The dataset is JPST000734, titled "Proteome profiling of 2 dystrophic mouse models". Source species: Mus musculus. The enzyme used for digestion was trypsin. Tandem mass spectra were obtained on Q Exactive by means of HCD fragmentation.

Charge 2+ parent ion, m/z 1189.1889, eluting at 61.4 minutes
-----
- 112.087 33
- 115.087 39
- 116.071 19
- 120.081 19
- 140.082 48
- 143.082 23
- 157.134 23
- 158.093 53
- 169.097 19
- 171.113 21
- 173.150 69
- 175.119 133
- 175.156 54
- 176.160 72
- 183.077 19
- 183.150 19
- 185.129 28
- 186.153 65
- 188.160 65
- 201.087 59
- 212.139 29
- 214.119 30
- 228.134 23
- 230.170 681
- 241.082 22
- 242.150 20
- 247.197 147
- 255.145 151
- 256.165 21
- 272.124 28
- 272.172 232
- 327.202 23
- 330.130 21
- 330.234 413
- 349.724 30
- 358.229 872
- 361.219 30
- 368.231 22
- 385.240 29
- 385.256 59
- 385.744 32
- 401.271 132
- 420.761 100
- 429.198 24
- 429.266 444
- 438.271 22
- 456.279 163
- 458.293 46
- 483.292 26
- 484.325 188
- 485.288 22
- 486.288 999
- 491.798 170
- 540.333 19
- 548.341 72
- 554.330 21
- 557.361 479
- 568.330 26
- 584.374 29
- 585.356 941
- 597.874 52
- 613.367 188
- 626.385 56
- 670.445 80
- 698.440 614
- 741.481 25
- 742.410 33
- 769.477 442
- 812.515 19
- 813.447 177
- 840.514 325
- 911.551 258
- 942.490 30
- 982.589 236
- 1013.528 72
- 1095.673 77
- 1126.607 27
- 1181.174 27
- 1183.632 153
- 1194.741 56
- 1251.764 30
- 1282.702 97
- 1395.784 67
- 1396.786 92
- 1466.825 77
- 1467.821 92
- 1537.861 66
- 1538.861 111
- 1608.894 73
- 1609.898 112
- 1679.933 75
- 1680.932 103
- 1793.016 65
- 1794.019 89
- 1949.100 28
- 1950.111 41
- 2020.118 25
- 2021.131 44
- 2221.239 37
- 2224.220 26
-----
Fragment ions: 175.119 = y1, 272.172 = y2, 385.256 = y3, 484.325 = y4, 613.367 = y5, 742.410 = y6, 813.447 = y7, 942.490 = y8, 1013.528 = y9, 1126.607 = y10, 1183.632 = y11, 1282.702 = y12, 1395.784 = y13, 1466.825 = y14, 1537.861 = y15, 1608.894 = y16, 1679.933 = y17, 1793.016 = y18, 1949.100 = y20, 358.229 = b1, 429.266 = b2, 486.288 = b3, 585.356 = b4, 698.440 = b5, 769.477 = b6, 840.514 = b7, 911.551 = b8, 982.589 = b9, 1095.673 = b10, 1194.741 = b11, 1251.764 = b12, 158.093 = y1-NH3, 255.145 = y2-NH3, 368.231 = y3-NH3, 568.330 = b4-NH3, 330.234 = a1, 401.271 = a2, 458.293 = a3, 557.361 = a4, 670.445 = a5, 741.481 = a6, 812.515 = a7, 115.087 = int(AA-CO), 143.082 = int(AA), 157.134 = int(LA-CO), 171.113 = int(GL), 183.077 = int(AE-H2O), 185.129 = int(LA), 201.087 = int(AE), 214.119 = int(AAA), 228.134 = int(AGV), 242.150 = int(GLA), 256.165 = int(LAA), 272.124 = int(AEA), 327.202 = int(LAAA), 330.130 = int(EAE), 429.198 = int(AEEV), 112.087 = imm. R-NH3, 230.170 = cleaved tag, 1396.786 = y13 isotope, 1467.821 = y14 isotope, 1538.861 = y15 isotope, 1609.898 = y16 isotope, 1680.932 = y17 isotope, 1794.019 = y18 isotope, 1950.111 = y20 isotope
Proposed peptide: (+229.16)-QAGVLAAAALVGLAEAEEVLPR - 99%
Mods: a TMT 6/10/11-plex tag on the N-terminus; Bonds covered: 21 of 21; Neutral mass: 2376.363 Da; Stretches of unproven order: none